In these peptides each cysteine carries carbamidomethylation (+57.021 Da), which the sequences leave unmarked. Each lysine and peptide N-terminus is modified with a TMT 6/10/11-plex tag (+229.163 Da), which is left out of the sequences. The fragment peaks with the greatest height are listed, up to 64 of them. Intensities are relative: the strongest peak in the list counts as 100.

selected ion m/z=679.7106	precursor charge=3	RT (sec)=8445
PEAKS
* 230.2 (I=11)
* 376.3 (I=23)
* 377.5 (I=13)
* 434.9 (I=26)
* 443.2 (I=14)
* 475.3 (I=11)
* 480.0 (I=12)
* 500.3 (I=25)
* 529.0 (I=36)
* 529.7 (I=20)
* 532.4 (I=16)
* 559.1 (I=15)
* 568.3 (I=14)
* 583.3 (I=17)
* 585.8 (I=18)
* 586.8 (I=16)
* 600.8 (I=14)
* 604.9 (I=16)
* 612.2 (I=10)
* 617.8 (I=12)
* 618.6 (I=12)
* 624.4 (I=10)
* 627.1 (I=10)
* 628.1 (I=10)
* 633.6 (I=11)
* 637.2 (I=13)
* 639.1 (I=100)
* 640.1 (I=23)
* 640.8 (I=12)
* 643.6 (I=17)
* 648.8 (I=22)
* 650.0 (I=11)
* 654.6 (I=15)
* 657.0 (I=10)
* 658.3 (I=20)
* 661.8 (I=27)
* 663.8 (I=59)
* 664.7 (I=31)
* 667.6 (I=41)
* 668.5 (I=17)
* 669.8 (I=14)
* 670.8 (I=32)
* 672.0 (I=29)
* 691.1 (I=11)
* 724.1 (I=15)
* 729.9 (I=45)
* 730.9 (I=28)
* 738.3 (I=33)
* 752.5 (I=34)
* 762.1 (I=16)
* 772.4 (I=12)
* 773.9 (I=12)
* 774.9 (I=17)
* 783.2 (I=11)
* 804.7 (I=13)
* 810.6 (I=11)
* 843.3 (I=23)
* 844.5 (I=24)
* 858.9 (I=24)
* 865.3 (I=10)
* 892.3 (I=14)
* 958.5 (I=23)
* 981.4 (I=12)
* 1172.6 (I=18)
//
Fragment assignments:
- y5, 639.1
- y6, 752.5
- y7, 865.3
- y11++, 654.6
- b6, 843.3
- b7, 958.5
- b8++, 529.0
- b9, 1172.6
- b10++, 643.6
- y13-H2O++, 738.3
- b11-H2O++, 691.1
- y5 iso1, 640.1
Sequence: QVSSVIDVDLLPETHR (90%)
Calculated mass: 2036.1105 Da; Precursor error: -0.3 ppm; Share of listed intensity explained: 27%; Bonds covered: 7 of 15; Neutral mass: 2036.110 Da; Order taken from the database: Q1-V5, P12-R16

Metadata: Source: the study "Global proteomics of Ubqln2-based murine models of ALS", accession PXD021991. Organisms in this study: Homo sapiens and Mus musculus. Proteins were digested with trypsin. The fragmentation method was CID. Expect fragment mass errors of up to 0.5 m/z.